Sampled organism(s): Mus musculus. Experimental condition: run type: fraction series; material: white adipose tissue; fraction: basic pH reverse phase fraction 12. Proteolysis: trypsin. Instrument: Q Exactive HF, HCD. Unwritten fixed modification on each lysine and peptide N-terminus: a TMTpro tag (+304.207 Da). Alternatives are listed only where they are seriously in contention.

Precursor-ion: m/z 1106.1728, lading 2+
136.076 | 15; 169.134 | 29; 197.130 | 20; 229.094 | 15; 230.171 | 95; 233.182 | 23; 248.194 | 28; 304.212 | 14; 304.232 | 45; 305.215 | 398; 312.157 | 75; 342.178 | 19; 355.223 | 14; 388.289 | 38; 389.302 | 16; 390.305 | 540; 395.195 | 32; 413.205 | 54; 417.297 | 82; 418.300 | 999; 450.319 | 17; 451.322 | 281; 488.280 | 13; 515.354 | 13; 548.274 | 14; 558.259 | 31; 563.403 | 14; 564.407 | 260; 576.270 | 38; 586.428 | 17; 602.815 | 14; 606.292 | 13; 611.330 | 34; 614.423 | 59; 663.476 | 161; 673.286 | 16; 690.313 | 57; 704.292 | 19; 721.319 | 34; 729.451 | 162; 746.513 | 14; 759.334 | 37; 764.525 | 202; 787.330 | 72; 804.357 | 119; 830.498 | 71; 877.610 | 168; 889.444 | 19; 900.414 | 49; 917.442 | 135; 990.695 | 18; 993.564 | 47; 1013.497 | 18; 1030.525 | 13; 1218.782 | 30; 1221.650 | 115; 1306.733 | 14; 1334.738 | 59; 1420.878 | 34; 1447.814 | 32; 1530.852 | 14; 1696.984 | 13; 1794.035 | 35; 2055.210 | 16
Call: IPVDTYNNILTVLK - very strong
PTMs: only the fixed ones | Elemental formula: C90[13C]14H173N19[15N]4O28 | Monoisotopic mass: 2210.3172 Da | Precursor error: +6.3 ppm | Share of listed intensity explained: 78% | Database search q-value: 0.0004 | Protein: Vacuolar protein sorting-associated protein 35 (Vps35, Q9EQH3) | Location: 404-417 | Order taken from the database: none
Peak identities: 418.30 b1 | 390.31 a1 | 305.22 cleaved tag | 451.32 y1 | 564.41 y2 | 764.53 y4 | 877.61 y5 | 729.45 b4 | 663.48 y3 | 1221.65 b8 | 312.16 int(PVD) | 830.50 b5 | 1334.74 b9 | 614.42 b3 | 690.31 int(PVDTYN) | 413.21 int(PVDT) | 993.56 b6 | 576.27 int(PVDTY) | 1794.04 y13 | 1447.81 b10 | 1218.78 y8 | 169.13 int(PV-CO) | 197.13 int(PV) | 342.18 int(NNI) | 990.70 y6 | 586.43 a3 | 229.09 int(NN) | 136.08 Y immonium | 1306.73 a9 | 1530.85 b11-H2O | 746.51 y4-H2O | 1696.98 y12 | 515.35 b2